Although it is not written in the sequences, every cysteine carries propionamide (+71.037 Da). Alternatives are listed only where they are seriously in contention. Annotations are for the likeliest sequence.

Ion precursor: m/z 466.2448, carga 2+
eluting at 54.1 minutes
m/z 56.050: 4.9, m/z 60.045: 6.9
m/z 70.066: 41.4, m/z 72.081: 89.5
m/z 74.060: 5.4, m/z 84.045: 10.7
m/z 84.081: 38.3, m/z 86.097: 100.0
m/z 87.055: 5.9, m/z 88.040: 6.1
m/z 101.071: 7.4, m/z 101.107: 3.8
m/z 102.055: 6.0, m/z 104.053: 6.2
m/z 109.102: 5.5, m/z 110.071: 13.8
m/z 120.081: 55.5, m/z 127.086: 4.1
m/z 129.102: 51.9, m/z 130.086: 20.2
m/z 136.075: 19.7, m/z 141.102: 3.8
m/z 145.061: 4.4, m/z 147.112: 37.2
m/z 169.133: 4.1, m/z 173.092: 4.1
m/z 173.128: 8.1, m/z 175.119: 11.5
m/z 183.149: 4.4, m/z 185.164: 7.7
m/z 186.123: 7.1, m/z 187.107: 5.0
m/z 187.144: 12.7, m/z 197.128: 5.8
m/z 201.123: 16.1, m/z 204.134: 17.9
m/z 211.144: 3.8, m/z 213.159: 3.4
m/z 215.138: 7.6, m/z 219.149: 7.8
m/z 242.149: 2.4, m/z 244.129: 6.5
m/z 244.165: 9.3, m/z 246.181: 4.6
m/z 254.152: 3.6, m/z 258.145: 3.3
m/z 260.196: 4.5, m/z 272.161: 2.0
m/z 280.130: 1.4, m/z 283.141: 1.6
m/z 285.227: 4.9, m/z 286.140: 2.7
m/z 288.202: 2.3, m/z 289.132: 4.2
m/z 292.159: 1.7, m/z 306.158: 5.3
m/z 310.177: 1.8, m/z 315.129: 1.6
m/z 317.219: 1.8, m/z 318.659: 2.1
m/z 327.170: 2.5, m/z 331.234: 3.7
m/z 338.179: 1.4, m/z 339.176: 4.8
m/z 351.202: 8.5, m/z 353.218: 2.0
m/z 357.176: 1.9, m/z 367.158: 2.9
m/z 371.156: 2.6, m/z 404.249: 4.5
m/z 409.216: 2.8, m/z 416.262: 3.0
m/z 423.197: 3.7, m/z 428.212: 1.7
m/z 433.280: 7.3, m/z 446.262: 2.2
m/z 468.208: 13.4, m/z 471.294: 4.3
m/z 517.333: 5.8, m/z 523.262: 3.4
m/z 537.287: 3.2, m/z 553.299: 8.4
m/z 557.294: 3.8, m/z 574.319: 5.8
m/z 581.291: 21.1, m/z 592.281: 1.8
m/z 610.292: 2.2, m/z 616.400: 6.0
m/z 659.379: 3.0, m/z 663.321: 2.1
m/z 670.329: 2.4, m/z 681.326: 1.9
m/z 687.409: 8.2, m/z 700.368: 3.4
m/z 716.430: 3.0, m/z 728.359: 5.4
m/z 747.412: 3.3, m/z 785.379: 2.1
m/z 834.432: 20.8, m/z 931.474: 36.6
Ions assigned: 60.05 a1, 70.07 imm. P, 84.05 imm. Q-NH3, 84.08 imm. K-NH3, 86.10 imm. L/I, 101.07 imm. Q, 101.11 imm. K, 129.10 y1-H2O, 130.09 y1-NH3, 147.11 y1, 186.12 y2-H2O, 187.11 y2-NH3, 204.13 y2, 258.15 y5-NH3 2+, 317.22 y3, 404.25 y4, 728.36 b8, 785.38 b9
Peptide: SPGSAQSLGK
Reliability: likely
Observed mass: 930.475 Da
Probable second peptide in the scan: LSHANSAVVLSAVK [z=3] - 201.12 b2, 246.18 y2, 338.18 b3, 409.22 b4, 517.33 y5, 523.26 b5, 610.29 b6, 616.40 y6

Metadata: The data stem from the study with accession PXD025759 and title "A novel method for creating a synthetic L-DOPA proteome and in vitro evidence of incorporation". The sample was taken from Homo sapiens. Sample conditions: strain: SH-SY5Y; material: cell lysate tryptic digest (pooled, untreated cells); treatment: none (unconverted control digest); dose: none. Protein digestion was performed with trypsin. The instrument in this experiment was Q Exactive.